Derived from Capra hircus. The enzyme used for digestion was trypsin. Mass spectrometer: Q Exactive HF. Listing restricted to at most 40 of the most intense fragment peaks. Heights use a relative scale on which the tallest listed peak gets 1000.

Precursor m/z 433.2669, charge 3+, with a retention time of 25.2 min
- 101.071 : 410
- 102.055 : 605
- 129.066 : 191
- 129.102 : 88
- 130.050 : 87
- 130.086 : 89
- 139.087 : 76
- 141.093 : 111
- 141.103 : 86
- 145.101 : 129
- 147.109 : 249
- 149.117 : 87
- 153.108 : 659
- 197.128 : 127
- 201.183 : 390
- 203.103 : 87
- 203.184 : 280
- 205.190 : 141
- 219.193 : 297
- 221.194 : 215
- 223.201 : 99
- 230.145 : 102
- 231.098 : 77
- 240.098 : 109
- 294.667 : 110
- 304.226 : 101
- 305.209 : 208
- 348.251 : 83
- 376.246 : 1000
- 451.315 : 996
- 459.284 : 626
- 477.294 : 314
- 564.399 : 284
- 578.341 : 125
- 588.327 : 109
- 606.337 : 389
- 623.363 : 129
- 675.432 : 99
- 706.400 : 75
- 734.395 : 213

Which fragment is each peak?
101.071 -> int(AG-CO), 102.055 -> Imm-E, 129.066 -> int(AG), 203.103 -> int(TE-CO), 231.098 -> int(TE), 305.209 -> cleaved tag, 348.251 -> a1, 376.246 -> b1, 451.315 -> y1, 459.284 -> b2-H2O, 477.294 -> b2, 564.399 -> y2, 578.341 -> a3, 588.327 -> b3-H2O, 606.337 -> b3, 675.432 -> y4-NH3, 706.400 -> a5, 734.395 -> b5

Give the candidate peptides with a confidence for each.
* (itraq8)-ATEAGLK(itraq8)	99%

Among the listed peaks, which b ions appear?
b1, b2, b3 and b5.

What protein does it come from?
Rap guanine nucleotide exchange factor 2 (A0A8C2S2M4), residues 568 to 574; it is shared, with other genes numbering 8.